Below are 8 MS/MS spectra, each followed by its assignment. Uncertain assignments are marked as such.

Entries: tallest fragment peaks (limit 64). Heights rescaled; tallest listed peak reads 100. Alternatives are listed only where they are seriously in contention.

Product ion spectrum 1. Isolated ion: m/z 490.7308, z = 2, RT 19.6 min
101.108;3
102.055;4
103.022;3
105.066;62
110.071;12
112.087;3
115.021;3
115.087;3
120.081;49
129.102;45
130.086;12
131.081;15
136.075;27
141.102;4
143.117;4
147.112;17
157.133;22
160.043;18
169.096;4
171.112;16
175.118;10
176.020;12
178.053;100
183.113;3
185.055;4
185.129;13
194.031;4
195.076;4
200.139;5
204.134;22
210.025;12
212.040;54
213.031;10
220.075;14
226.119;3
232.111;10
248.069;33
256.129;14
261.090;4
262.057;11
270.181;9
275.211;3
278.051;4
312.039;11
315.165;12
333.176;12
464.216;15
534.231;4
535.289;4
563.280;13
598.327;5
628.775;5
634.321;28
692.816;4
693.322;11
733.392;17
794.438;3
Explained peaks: [(147.112, "y1"), (204.134, "y2"), (333.176, "y3"), (464.216, "y4"), (563.280, "y5"), (634.321, "y6"), (733.392, "y7"), (248.069, "b2"), (129.102, "y1-18"), (130.086, "y1-17"), (315.165, "y3-18"), (220.075, "a2"), (270.181, "VAV internal"), (101.108, "imm(K)"), (102.055, "imm(E)")]
Candidate sequences: {"SC[+57.0215]VAVMEGK": "near certain"}
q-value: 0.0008

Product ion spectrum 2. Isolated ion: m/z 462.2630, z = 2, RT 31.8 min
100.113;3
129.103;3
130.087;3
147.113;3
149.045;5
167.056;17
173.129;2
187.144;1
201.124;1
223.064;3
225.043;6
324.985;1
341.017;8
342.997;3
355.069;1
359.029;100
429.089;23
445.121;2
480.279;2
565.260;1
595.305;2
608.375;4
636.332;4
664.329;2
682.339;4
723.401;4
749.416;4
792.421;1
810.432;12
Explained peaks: [(147.113, "y1"), (723.401, "y7"), (810.432, "y8"), (201.124, "b2"), (565.260, "b6"), (664.329, "b7"), (129.103, "y1-18"), (130.087, "y1-17"), (792.421, "y8-18"), (173.129, "a2"), (636.332, "a7")]
Candidate sequences: {"LSDGVAVLK with a sodium ion in place of a proton (+21.982 Da); the site is not settled": "toss-up"}

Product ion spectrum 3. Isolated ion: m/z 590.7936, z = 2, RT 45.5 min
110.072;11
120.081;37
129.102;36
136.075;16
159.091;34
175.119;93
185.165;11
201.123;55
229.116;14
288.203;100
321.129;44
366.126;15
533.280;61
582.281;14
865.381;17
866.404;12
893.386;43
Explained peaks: [(175.119, "y1"), (288.203, "y2"), (533.280, "y9^2+"), (229.116, "b2"), (366.126, "b3"), (893.386, "b8"), (201.123, "a2"), (582.281, "precursor-17^2+")]
Candidate sequences: {"DLDITSPELR plus a sodium ion in place of a proton (+21.982 Da), site not determined": "very likely"}

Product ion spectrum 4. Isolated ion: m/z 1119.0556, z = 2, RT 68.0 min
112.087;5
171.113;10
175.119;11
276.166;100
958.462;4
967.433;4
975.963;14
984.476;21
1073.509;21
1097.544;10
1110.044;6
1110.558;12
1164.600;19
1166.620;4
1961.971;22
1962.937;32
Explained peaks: [(175.119, "y1"), (276.166, "y2"), (1164.600, "y10"), (984.476, "y17^2+"), (171.113, "b2"), (1073.509, "b10"), (1961.971, "b18"), (975.963, "y17-17^2+"), (1110.044, "precursor-18^2+"), (1110.558, "precursor-17^2+"), (112.087, "imm(R-17)")]
Candidate sequences: {"VAVPPLTEEDVLFNVNSDTR + a sodium ion in place of a proton (+21.982 Da) (site open)": "toss-up"}

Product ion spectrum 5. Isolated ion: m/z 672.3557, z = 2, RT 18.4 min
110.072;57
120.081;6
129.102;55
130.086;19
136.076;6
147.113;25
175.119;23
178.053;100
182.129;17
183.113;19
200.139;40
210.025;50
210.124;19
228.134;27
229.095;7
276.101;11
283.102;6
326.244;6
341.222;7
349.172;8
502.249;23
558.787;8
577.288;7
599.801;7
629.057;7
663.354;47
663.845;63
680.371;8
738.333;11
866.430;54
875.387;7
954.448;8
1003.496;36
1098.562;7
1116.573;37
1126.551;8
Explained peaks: [(147.113, "y1"), (866.430, "y9"), (1003.496, "y10"), (502.249, "y10^2+"), (1116.573, "y11"), (558.787, "y11^2+"), (228.134, "b2"), (341.222, "b3"), (1126.551, "b11"), (129.102, "y1-18"), (130.086, "y1-17"), (1098.562, "y11-18"), (210.124, "b2-18"), (200.139, "a2"), (663.354, "precursor-18^2+"), (663.845, "precursor-17^2+"), (110.072, "imm(H)")]
Candidate sequences: {"QVLHGEALAGQAK with a sodium ion in place of a proton (+21.982 Da); the site is not settled": "toss-up"}

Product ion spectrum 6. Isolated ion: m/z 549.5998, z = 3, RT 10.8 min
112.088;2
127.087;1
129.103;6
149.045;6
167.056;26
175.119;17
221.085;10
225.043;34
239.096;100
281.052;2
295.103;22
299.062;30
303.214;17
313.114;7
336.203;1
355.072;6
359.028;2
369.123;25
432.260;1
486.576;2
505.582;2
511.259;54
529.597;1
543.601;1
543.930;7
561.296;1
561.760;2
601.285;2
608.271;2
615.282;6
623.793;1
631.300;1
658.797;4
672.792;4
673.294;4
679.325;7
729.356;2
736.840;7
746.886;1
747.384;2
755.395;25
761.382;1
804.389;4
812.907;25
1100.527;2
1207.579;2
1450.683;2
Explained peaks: [(175.119, "y1"), (303.214, "y2"), (432.260, "y3"), (561.296, "y4"), (761.382, "y6"), (1100.527, "y9"), (755.395, "y13^2+"), (608.271, "b11^2+"), (672.792, "b12^2+"), (736.840, "b13^2+"), (746.886, "y13-17^2+"), (543.601, "precursor-18^3+"), (543.930, "precursor-17^3+"), (112.088, "imm(R-17)"), (673.294, "b12^2+ isotope"), (747.384, "y13-17^2+ isotope")]
Candidate sequences: {"DGPVRPQNAEEEKR + a sodium ion in place of a proton (+21.982 Da) (site open)": "very likely"}

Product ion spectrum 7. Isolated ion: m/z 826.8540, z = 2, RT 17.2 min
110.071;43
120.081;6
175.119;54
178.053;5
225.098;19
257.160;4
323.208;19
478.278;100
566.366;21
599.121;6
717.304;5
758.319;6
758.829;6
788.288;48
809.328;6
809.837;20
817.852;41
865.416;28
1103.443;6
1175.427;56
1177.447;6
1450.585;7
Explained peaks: [(175.119, "y1"), (478.278, "y4"), (865.416, "y8"), (758.319, "y15^2+"), (225.098, "b2"), (788.288, "b8"), (1175.427, "b12"), (257.160, "y2-17"), (817.852, "precursor-18^2+"), (110.071, "imm(H)"), (120.081, "imm(F)")]
Candidate sequences: {"HSGPNSADSANDGFVR + a sodium ion in place of a proton (+21.982 Da) (site open)": "toss-up"}

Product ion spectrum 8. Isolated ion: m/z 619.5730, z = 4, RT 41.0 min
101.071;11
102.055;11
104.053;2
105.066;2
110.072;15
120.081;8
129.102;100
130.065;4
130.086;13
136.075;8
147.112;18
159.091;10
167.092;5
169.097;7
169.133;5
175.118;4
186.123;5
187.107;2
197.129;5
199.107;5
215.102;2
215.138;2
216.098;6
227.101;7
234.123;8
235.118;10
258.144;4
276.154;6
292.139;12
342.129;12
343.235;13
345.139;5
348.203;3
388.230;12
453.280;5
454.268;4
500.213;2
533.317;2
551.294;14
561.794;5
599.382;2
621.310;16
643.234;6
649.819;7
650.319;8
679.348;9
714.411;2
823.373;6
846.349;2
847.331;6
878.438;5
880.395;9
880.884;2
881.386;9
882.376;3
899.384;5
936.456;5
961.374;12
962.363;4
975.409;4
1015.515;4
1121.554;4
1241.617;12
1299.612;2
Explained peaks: [(147.112, "y1"), (343.235, "y3"), (599.382, "y5"), (714.411, "y6"), (1015.515, "y8"), (1241.617, "y10"), (621.310, "y10^2+"), (533.317, "b4"), (129.102, "y1-18"), (130.086, "y1-17"), (453.280, "y4-18"), (454.268, "y4-17"), (342.129, "PED internal"), (345.139, "SQE internal"), (643.234, "PEDWD internal"), (101.071, "imm(Q)"), (102.055, "imm(E)"), (104.053, "imm(M)"), (110.072, "imm(H)"), (159.091, "imm(W)")]
Candidate sequences: {"IKPH[+57.0215]LMSQELPEDWDKQPVK": "long shot", "[+57.0215]-IKPHLMSQELPEDWDKQPVK": "long shot"}

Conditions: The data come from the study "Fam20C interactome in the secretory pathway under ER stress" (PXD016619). Sampled organism(s): Homo sapiens. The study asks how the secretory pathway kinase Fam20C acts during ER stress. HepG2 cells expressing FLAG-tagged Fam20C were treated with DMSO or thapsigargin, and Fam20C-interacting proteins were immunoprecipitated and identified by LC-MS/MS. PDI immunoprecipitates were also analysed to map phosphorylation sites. Conditions of this sample: strain: HepG2; material: cells; genotype: FLAG-tagged Fam20C overexpression; extract: anti-FLAG immunoprecipitation, in-gel digest. The protease here was trypsin. Mass spectrometer Q Exactive, fragmentation HCD.